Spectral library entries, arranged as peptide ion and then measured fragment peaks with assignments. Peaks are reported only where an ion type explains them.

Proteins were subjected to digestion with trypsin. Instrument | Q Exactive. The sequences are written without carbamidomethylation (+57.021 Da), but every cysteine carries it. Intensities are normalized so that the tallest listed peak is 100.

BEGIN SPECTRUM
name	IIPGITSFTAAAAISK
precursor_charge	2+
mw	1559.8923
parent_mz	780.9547
| mz | Abund | annotation |
| :--- | :--- | :--- |
| 120.081 | 55 | immonium F |
| 129.103 | 100 | y1-H2O |
| 130.086 | 16 | y1-NH3 |
| 147.113 | 44 | y1 |
| 199.181 | 63 | a2 |
| 227.175 | 11 | b2 |
| 234.145 | 65 | y2 |
| 268.166 | 61 | internal IPG |
| 285.155 | 12 | internal AAAA |
| 369.212 | 17 | internal PGIT |
| 418.269 | 10 | y4 |
| 560.342 | 16 | y6 |
| 732.416 | 21 | y8 |
| 879.497 | 22 | y9 |
| 966.530 | 25 | y10 |
| 1067.571 | 28 | y11 |
| 1334.711 | 14 | y14 |
END SPECTRUM
Estimated probability: 0.99